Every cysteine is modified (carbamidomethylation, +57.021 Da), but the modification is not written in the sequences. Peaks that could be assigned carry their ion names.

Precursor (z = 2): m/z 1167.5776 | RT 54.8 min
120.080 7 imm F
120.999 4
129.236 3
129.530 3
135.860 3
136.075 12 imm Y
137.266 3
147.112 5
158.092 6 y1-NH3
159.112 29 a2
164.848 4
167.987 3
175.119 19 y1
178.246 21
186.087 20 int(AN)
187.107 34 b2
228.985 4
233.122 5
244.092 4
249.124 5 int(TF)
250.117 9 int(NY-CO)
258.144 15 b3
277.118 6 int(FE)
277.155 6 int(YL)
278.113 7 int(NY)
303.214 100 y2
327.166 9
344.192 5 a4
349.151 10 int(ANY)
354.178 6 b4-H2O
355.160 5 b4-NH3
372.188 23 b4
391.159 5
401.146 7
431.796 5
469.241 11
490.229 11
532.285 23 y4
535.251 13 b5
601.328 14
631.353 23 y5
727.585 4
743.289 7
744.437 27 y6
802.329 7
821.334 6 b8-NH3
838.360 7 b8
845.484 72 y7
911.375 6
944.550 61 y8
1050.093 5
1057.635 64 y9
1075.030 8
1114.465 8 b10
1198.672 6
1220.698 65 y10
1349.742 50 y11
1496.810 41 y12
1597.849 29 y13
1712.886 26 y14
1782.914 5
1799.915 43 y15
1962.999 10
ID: SVANYSDTFEYLVTLVNDKR [near certain]
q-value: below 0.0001 | Measured neutral mass: 2333.141 Da | Stretches of unproven order: S1-V2, N17-D18

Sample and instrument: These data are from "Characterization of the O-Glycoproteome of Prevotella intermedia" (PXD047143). The sample comes from Prevotella intermedia ATCC 25611 = DSM 20706. The proteins had been digested by trypsin. Source instrument: Orbitrap Fusion Lumos.